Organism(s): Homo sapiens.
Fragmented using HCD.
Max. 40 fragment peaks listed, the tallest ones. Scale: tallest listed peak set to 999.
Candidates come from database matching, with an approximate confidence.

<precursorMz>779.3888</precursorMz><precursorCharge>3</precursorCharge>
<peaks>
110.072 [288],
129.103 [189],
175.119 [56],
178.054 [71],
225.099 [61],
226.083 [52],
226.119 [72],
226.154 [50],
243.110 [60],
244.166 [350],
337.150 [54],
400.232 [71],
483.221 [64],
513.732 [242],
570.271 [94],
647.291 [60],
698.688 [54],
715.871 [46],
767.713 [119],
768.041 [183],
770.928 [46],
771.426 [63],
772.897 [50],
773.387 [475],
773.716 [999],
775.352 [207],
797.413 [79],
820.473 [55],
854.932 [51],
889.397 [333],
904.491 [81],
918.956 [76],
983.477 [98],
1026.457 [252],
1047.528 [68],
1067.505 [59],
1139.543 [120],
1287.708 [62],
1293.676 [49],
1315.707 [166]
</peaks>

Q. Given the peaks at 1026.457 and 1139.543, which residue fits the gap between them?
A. It works out to 113.086, which fits leucine or isoleucine (L/I) (residue mass 113.084).

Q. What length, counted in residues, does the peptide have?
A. Residues: 21.

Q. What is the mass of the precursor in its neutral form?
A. 2335.145 Da. Working: subtract the proton mass 1.00728 from the m/z, then multiply by 3.

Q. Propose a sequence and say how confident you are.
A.
- QNKEQDLEVILHNGAC(+57.02)SPGAR	99%

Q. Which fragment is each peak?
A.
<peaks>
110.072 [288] [Imm-H],
129.103 [189] [unknown],
175.119 [56] [y1],
178.054 [71] [unknown],
225.099 [61] [b2-H2O],
226.083 [52] [b2-NH3],
226.119 [72] [internal PGA],
226.154 [50] [unknown],
243.110 [60] [b2],
244.166 [350] [unknown],
337.150 [54] [unknown],
400.232 [71] [y4],
483.221 [64] [b4-NH3],
513.732 [242] [y10²⁺],
570.271 [94] [y11²⁺],
647.291 [60] [y6],
698.688 [54] [y19³⁺],
715.871 [46] [b12-NH3²⁺],
767.713 [119] [unknown],
768.041 [183] [unknown],
770.928 [46] [unknown],
771.426 [63] [unknown],
772.897 [50] [b13-NH3²⁺],
773.387 [475] [precursor-H2O³⁺],
773.716 [999] [precursor-NH3³⁺],
775.352 [207] [y8],
797.413 [79] [y15²⁺],
820.473 [55] [unknown],
854.932 [51] [y16²⁺],
889.397 [333] [y9],
904.491 [81] [unknown],
918.956 [76] [y17²⁺],
983.477 [98] [y18²⁺],
1026.457 [252] [y10],
1047.528 [68] [y19²⁺],
1067.505 [59] [b9-NH3],
1139.543 [120] [y11],
1287.708 [62] [unknown],
1293.676 [49] [b11-NH3],
1315.707 [166] [unknown]
</peaks>